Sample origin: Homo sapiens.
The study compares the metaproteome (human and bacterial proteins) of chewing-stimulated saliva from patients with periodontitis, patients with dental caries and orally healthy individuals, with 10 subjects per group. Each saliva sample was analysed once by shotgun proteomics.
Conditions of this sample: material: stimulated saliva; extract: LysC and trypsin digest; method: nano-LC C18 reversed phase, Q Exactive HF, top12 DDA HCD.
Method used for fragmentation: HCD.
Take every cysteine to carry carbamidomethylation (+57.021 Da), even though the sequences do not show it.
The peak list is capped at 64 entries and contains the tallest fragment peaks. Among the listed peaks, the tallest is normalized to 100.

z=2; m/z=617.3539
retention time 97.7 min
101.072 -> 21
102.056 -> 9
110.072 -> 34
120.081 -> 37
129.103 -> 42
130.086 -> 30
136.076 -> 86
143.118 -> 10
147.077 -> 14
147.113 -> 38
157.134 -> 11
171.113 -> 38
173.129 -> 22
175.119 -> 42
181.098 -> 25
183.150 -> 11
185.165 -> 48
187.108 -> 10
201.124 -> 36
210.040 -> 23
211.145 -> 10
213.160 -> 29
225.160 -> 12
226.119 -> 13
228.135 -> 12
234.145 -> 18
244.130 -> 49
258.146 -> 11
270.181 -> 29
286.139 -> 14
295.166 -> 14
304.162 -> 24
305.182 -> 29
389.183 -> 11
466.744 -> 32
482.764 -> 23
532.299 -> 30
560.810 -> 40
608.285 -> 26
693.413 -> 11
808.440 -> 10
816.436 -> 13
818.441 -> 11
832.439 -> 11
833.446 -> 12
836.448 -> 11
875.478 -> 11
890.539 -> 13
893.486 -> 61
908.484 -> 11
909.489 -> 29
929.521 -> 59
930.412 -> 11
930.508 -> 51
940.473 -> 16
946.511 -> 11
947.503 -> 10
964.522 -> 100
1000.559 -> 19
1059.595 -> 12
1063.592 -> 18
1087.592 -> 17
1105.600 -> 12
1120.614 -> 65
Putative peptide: IGVAGFRIDASK 0.50; or IGVAGFRLDASK 0.50
I/L variants: identical fragment masses.
Fragment assignments, assuming the first:
147.113  y1
234.145  y2
305.182  y3
893.486  y8
964.522  y9
482.764  y9++
1063.592  y10
532.299  y10++
1120.614  y11
560.810  y11++
171.113  b2
270.181  b3
929.521  b9
1000.559  b10
1087.592  b11
129.103  y1-H2O
130.086  y1-NH3
875.478  y8-H2O
946.511  y9-H2O
947.503  y9-NH3
143.118  a2
1059.595  a11
228.135  int GVA
120.081  immonium F